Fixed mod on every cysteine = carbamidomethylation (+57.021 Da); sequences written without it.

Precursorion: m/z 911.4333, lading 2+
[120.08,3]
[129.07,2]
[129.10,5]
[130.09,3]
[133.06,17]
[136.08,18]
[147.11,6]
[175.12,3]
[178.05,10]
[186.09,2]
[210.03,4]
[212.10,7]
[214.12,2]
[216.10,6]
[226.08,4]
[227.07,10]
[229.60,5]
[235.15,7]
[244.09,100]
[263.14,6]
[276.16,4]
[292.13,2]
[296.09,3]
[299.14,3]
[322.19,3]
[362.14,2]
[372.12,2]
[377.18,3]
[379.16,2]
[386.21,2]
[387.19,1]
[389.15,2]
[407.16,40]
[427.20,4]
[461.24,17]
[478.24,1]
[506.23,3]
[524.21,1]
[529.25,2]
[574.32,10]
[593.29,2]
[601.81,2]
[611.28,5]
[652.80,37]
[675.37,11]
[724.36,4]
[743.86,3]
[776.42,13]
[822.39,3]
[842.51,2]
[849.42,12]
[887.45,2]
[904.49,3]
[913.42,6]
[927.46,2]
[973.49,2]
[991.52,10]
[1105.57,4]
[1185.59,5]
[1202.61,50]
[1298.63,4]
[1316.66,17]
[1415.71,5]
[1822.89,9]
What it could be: {"DQYVNPNSQTTLGQEK": "99%"}
PTMs: none | Elemental formula: C76H120N22O30 | Calculated mass: 1820.8541 Da | Error: -1.1 ppm | Bond coverage: 13 of 15 | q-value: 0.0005 | Source protein: Brefeldin A-inhibited guanine nucleotide-exchange protein 1 (ARFGEF1, Q9Y6D6) | Precursor neutral mass: 1820.852 Da
Interpreted peaks:
[120.08,3] ?
[129.07,2] ?
[129.10,5] y1-H2O
[130.09,3] y1-NH3
[133.06,17] ?
[136.08,18] immonium Y
[147.11,6] y1
[175.12,3] ?
[178.05,10] ?
[186.09,2] internal GQ
[210.03,4] ?
[212.10,7] internal NP
[214.12,2] internal VN
[216.10,6] a2
[226.08,4] b2-H2O
[227.07,10] b2-NH3
[229.60,5] ?
[235.15,7] internal YV-CO
[244.09,100] b2
[263.14,6] internal YV
[276.16,4] y2
[292.13,2] internal QY
[296.09,3] ?
[299.14,3] internal PNS
[322.19,3] ?
[362.14,2] ?
[372.12,2] ?
[377.18,3] internal YVN
[379.16,2] a3
[386.21,2] y3-H2O
[387.19,1] y3-NH3
[389.15,2] b3-H2O
[407.16,40] b3
[427.20,4] internal PNSQ
[461.24,17] y4
[478.24,1] ?
[506.23,3] b4
[524.21,1] ?
[529.25,2] ?
[574.32,10] y5
[593.29,2] ?
[601.81,2] y11 2+
[611.28,5] ?
[652.80,37] ?
[675.37,11] y6
[724.36,4] ?
[743.86,3] ?
[776.42,13] y7
[822.39,3] ?
[842.51,2] ?
[849.42,12] ?
[887.45,2] y8-NH3
[904.49,3] y8
[913.42,6] ?
[927.46,2] ?
[973.49,2] y9-H2O
[991.52,10] y9
[1105.57,4] y10
[1185.59,5] y11-NH3
[1202.61,50] y11
[1298.63,4] y12-H2O
[1316.66,17] y12
[1415.71,5] ?
[1822.89,9] ?

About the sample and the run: The sample under study is from Homo sapiens. Recorded for this sample: strain: Jurkat clone E6-1; material: cells; medium: RPMI-1640 with 10% FBS. Digestion was done with trypsin. Data were collected on Q Exactive. Note that fragments of known charge are reported as if singly charged.